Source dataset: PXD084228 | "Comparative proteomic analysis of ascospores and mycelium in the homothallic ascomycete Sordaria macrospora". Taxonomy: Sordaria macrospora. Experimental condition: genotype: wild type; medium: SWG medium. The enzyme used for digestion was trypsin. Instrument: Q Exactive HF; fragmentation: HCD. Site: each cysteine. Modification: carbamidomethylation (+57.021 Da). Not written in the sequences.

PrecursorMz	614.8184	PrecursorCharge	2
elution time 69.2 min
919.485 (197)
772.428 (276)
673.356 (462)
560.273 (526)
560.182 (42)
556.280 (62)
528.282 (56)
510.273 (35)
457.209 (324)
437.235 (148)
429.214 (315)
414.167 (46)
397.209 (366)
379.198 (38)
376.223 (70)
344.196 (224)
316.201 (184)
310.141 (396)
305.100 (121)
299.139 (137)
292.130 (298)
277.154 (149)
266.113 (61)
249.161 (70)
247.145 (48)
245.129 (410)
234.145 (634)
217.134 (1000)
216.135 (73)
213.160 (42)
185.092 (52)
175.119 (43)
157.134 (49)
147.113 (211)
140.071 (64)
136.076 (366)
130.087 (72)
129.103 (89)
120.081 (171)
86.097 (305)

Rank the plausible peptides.
1. [Gln->pyro-Glu]-QTPFVIYYSK | 0.99

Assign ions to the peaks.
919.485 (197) y7
772.428 (276) y6
673.356 (462) y5
560.273 (526) y4
560.182 (42) n/a
556.280 (62) b5
528.282 (56) a5
510.273 (35) n/a
457.209 (324) b4
437.235 (148) n/a
429.214 (315) a4
414.167 (46) int. YYS
397.209 (366) y3
379.198 (38) y3-H2O
376.223 (70) int. VIY
344.196 (224) int. PFV
316.201 (184) n/a
310.141 (396) b3
305.100 (121) n/a
299.139 (137) n/a
292.130 (298) b3-H2O
277.154 (149) int. IY
266.113 (61) n/a
249.161 (70) int. IY-CO
247.145 (48) int. FV
245.129 (410) int. PF
234.145 (634) y2
217.134 (1000) int. PF-CO
216.135 (73) y2-H2O
213.160 (42) int. VI
185.092 (52) a2
175.119 (43) n/a
157.134 (49) n/a
147.113 (211) y1
140.071 (64) n/a
136.076 (366) Imm-Y
130.087 (72) y1-NH3
129.103 (89) y1-H2O
120.081 (171) Imm-F
86.097 (305) Imm-L/I

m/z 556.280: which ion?
m/z 556.280 is due to b5, that is, the first 5 residues (QTPFV), charge 1+.